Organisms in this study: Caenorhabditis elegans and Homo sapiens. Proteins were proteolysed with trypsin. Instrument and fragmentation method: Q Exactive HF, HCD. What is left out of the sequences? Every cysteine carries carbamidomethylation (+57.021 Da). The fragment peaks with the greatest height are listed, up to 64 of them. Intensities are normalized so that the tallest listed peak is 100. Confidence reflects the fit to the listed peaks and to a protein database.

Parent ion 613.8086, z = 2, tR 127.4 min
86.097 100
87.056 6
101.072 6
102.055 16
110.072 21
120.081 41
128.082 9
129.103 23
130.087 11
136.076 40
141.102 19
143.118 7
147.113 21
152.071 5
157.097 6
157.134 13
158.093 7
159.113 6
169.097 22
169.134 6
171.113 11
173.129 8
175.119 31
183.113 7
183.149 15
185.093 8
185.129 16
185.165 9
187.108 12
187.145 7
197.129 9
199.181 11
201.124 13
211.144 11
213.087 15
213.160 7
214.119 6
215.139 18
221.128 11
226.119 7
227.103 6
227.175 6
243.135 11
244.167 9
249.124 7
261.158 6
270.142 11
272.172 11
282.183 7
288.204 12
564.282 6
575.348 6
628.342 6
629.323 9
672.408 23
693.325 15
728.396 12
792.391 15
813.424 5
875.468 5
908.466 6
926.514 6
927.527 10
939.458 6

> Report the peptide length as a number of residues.
10 residues in total.

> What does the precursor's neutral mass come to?
1225.603 Da [(m/z − 1.00728) × 2].

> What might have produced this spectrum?
VSTFVEEM[+15.9949]LR - almost certain

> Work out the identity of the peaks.
175.119 = y_1, 288.204 = y_2, 564.282 = y_4, 693.325 = y_5, 939.458 = y_7, 187.108 = b_2, 158.093 = y_1-NH3, 629.323 = y_5-CH4SO, 728.396 = y_6-CH4SO, 875.468 = y_7-CH4SO, 169.097 = b_2-H2O, 270.142 = b_3-H2O, 159.113 = a_2, 86.097 = imm. L/I, 102.055 = imm. E, 120.081 = imm. F

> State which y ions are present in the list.
y1, y2, y4, y5 and y7.

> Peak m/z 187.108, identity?
Ion: b_2. m/z: 187.108. Corresponds to the first 2 residues (VS), charge 1+.